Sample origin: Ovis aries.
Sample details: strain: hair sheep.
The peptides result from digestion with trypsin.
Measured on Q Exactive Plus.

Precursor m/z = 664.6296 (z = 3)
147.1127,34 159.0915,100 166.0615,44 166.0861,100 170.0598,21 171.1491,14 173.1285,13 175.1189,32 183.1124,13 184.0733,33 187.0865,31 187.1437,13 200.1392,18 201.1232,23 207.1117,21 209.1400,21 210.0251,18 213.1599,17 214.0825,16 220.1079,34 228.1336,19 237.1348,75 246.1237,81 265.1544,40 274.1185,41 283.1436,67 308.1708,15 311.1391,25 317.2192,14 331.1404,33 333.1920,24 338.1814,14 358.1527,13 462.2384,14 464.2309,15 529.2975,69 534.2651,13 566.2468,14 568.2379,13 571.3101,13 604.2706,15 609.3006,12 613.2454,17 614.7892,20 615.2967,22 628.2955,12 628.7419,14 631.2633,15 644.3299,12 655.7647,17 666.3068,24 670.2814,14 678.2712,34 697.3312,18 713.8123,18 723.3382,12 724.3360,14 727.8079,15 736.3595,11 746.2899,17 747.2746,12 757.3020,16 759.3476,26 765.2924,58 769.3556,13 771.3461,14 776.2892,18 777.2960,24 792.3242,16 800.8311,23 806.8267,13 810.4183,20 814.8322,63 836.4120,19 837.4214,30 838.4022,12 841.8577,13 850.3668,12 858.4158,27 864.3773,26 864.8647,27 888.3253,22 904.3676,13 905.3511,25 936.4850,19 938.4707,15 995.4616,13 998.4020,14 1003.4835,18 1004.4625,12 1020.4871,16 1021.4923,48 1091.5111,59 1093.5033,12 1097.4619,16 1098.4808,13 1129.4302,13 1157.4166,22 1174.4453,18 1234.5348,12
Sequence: SWGYHDC[+57.0215]NHKEDVVVF - high
Formula: C89H122N24O27S; Calculated mass: 1990.8632 Da; Precursor error: +1.9 ppm; Intensity explained: 26%; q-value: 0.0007; Precursor neutral mass: 1990.867 Da; Termini: one end was not made by the enzyme; Stretches of unproven order: S1-W2, Y4-H5, C7-H9, K10-D12
Assigned peaks: 166.0861: y1, 159.0915: immonium W, 246.1237: a2, 814.8322: b13 2+, 765.2924: b12 2+, 274.1185: b2, 265.1544: y2, 331.1404: b3, 1157.4166: b9, 615.2967: y10-H2O 2+ 13C, 614.7892: y10-H2O 2+, 746.2899: b6, 631.2633: b5, 1129.4302: a9, 358.1527: int GYH